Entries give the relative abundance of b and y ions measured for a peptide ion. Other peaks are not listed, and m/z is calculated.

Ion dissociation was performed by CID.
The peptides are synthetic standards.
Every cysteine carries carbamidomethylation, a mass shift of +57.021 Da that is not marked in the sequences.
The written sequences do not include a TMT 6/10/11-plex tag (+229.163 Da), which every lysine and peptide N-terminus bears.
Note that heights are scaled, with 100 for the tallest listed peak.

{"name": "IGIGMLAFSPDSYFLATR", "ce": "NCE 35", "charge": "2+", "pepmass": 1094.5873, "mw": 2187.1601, "msms": [[343.254,2.0,"b1"],[400.276,7.0,"b2"],[460.288,9.0,"y4"],[513.360,9.0,"b3"],[570.381,31.0,"b4"],[607.356,5.0,"y5"],[701.422,31.0,"b5"],[770.420,12.0,"y6"],[814.506,44.0,"b6"],[857.452,100.0,"y7"],[885.543,43.0,"b7"],[923.464,7.0,"y17 2+"],[1032.611,76.0,"b8"],[1069.531,26.0,"y9"],[1119.643,11.0,"b9"],[1156.563,63.0,"y10"],[1216.696,2.0,"b10"],[1303.632,35.0,"y11"],[1331.723,66.0,"b11"],[1374.669,57.0,"y12"],[1418.755,12.0,"b12"],[1487.753,35.0,"y13"],[1618.793,21.0,"y14"],[1675.815,38.0,"y15"],[1728.887,12.0,"b14"],[1841.971,7.0,"b15"],[1845.920,41.0,"y17"]]}

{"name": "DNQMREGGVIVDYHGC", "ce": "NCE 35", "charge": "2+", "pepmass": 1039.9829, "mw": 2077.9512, "msms": [[345.197,9.0,"b1"],[373.129,8.0,"y3"],[459.240,2.0,"b2"],[536.192,23.0,"y4"],[559.267,2.0,"b8 2+"],[587.299,4.0,"b3"],[608.801,4.0,"b9 2+"],[651.219,12.0,"y5"],[665.343,5.0,"b10 2+"],[714.877,6.0,"b11 2+"],[718.339,4.0,"b4"],[750.288,8.0,"y6"],[772.390,100.0,"b12 2+"],[853.922,19.0,"b13 2+"],[863.372,8.0,"y7"],[867.888,25.0,"y15 2+"],[874.440,6.0,"b5"],[922.452,50.0,"b14 2+"],[950.962,51.0,"b15 2+"],[962.440,5.0,"y8"],[1003.483,13.0,"b6"],[1019.461,4.0,"y9"],[1060.504,2.0,"b7"],[1076.483,6.0,"y10"],[1117.526,3.0,"b8"],[1205.526,2.0,"y11"],[1216.594,12.0,"b9"],[1329.678,14.0,"b10"],[1361.627,3.0,"y12"],[1428.747,18.0,"b11"],[1492.667,2.0,"y13"],[1543.774,71.0,"b12"],[1706.837,14.0,"b13"],[1734.769,13.0,"y15"]]}

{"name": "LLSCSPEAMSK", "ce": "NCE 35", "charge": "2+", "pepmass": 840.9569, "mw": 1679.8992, "msms": [[343.254,41.0,"b1"],[376.276,20.0,"y1"],[456.338,40.0,"b2"],[463.308,30.0,"y2"],[489.760,1.0,"y7 2+"],[543.370,22.0,"b3"],[594.348,26.0,"y3"],[613.291,2.0,"y9 2+"],[665.385,48.0,"y4"],[669.833,2.0,"y10 2+"],[703.401,35.0,"b4"],[790.433,56.0,"b5"],[794.428,7.0,"y5"],[891.481,100.0,"y6"],[978.513,51.0,"y7"],[1016.528,37.0,"b7"],[1087.566,25.0,"b8"],[1138.543,33.0,"y8"],[1218.606,21.0,"b9"],[1225.575,77.0,"y9"],[1305.638,11.0,"b10"],[1338.660,49.0,"y10"]]}

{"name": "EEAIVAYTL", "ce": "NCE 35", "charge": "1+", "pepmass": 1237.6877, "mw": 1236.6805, "msms": [[359.213,2.0,"b1"],[488.255,17.0,"b2"],[559.292,33.0,"b3"],[672.377,56.0,"b4"],[771.445,74.0,"b5"],[842.482,100.0,"b6"],[1005.545,84.0,"b7"],[1106.593,48.0,"b8"]]}

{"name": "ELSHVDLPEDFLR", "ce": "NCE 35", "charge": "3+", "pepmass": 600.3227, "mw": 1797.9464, "msms": [[340.174,6.0,"y5 2+"],[359.213,1.0,"b1"],[388.701,5.0,"y6 2+"],[398.232,10.0,"b5 2+"],[435.271,8.0,"y3"],[455.745,100.0,"b6 2+"],[472.297,2.0,"b2"],[512.287,29.0,"b7 2+"],[550.298,4.0,"y4"],[559.329,10.0,"b3"],[560.814,4.0,"b8 2+"],[620.820,1.0,"y10 2+"],[679.341,3.0,"y5"],[682.848,6.0,"b10 2+"],[696.388,12.0,"b4"],[776.394,54.0,"y6"],[889.478,9.0,"y7"],[910.483,1.0,"b6"],[1004.505,20.0,"y8"],[1023.567,3.0,"b7"],[1103.573,4.0,"y9"]]}

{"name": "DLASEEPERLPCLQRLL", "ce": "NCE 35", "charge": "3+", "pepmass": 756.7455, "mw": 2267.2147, "msms": [[345.197,9.0,"b1"],[401.287,2.0,"y3"],[450.260,2.0,"y7 2+"],[458.281,7.0,"b2"],[529.346,14.0,"y4"],[584.853,29.0,"y9 2+"],[616.350,9.0,"b4"],[628.820,19.0,"b9 2+"],[642.430,6.0,"y5"],[685.362,8.0,"b10 2+"],[697.900,100.0,"y11 2+"],[733.888,1.0,"b11 2+"],[745.393,28.0,"b5"],[762.422,3.0,"y12 2+"],[802.460,2.0,"y6"],[813.903,5.0,"b12 2+"],[826.943,1.0,"y13 2+"],[870.459,13.0,"y14 2+"],[874.436,44.0,"b6"],[899.513,24.0,"y7"],[905.978,10.0,"y15 2+"],[934.475,12.0,"b14 2+"],[962.520,28.0,"y16 2+"],[1012.597,10.0,"y8"],[1100.531,7.0,"b8"]]}

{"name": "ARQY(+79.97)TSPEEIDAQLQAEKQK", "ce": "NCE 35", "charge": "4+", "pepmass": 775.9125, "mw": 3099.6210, "msms": [[293.187,2.0,"b3 2+"],[301.207,3.0,"b1"],[330.883,2.0,"y4 3+"],[354.562,1.0,"y5 3+"],[376.276,22.0,"y1"],[414.702,4.0,"b4 2+"],[431.300,15.0,"y3 2+"],[457.308,4.0,"b2"],[465.226,5.0,"b5 2+"],[477.629,3.0,"y8 3+"],[495.821,9.0,"y4 2+"],[501.308,1.0,"y9 3+"],[504.334,9.0,"y2"],[508.742,11.0,"b6 2+"],[531.340,20.0,"y5 2+"],[539.651,4.0,"y10 3+"],[557.268,6.0,"b7 2+"],[577.345,2.0,"y11 3+"],[585.367,5.0,"b3"],[595.369,23.0,"y6 2+"],[620.359,4.0,"y12 3+"],[621.789,26.0,"b8 2+"],[651.911,29.0,"y7 2+"],[663.374,5.0,"y13 3+"],[686.311,68.0,"b9 2+"],[695.725,15.0,"y14 3+"],[715.940,31.0,"y8 2+"],[724.735,13.0,"y15 3+"],[742.853,100.0,"b10 2+"],[751.459,88.0,"y9 2+"],[758.418,32.0,"y16 3+"],[800.366,40.0,"b11 2+"],[808.972,64.0,"y10 2+"],[828.397,5.0,"b4"],[835.885,15.0,"b12 2+"],[839.428,4.0,"y17 3+"],[861.592,11.0,"y3"],[865.514,24.0,"y11 2+"],[866.439,24.0,"b18 3+"],[882.114,4.0,"y18 3+"],[899.914,31.0,"b13 2+"],[909.125,8.0,"b19 3+"],[929.444,17.0,"b5"],[956.456,15.0,"b14 2+"],[990.635,11.0,"y4"],[994.557,8.0,"y13 2+"],[1016.476,12.0,"b6"],[1020.485,7.0,"b15 2+"],[1043.083,31.0,"y14 2+"],[1056.004,6.0,"b16 2+"],[1061.672,8.0,"y5"],[1086.599,13.0,"y15 2+"],[1113.529,3.0,"b7"],[1120.525,6.0,"b17 2+"],[1137.123,3.0,"y16 2+"],[1189.730,4.0,"y6"],[1242.572,3.0,"b8"],[1258.638,1.0,"y17 2+"],[1302.815,3.0,"y7"],[1322.667,3.0,"y18 2+"],[1371.614,3.0,"b9"],[1599.725,1.0,"b11"]]}

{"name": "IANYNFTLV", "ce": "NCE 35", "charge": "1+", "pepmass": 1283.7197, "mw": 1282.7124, "msms": [[414.291,5.0,"b2"],[528.334,15.0,"b3"],[691.398,21.0,"b4"],[805.441,42.0,"b5"],[952.509,60.0,"b6"],[1053.557,86.0,"b7"],[1166.641,100.0,"b8"]]}

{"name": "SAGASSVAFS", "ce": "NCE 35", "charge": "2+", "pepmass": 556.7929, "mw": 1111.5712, "msms": [[253.118,18.2,"y2"],[324.155,9.1,"y3"],[423.224,4.5,"y4"],[516.298,9.1,"b4"],[690.362,9.1,"b6"],[789.430,40.9,"b7"],[860.468,100.0,"b8"]]}

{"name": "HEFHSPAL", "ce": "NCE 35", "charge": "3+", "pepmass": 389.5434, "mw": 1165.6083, "msms": [[132.102,6.0,"y1"],[203.139,1.0,"y2"],[300.192,2.0,"y3"],[322.174,3.0,"b3 2+"],[336.179,8.0,"y6 2+"],[367.229,3.0,"b1"],[400.701,1.0,"y7 2+"],[434.219,9.0,"b5 2+"],[482.746,3.0,"b6 2+"],[496.272,1.0,"b2"],[518.264,100.0,"b7 2+"]]}

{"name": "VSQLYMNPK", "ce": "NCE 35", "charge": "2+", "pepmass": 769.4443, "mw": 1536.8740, "msms": [[329.239,21.0,"b1"],[359.710,2.0,"y4 2+"],[376.276,23.0,"y1"],[416.271,11.0,"b2"],[473.328,100.0,"y2"],[544.329,34.0,"b3"],[587.371,22.0,"y3"],[657.413,46.0,"b4"],[718.412,35.0,"y4"],[820.477,43.0,"b5"],[881.475,51.0,"y5"],[951.517,40.0,"b6"],[994.559,29.0,"y6"],[1065.560,90.0,"b7"],[1122.618,11.0,"y7"],[1162.613,6.0,"b8"],[1209.650,48.0,"y8"]]}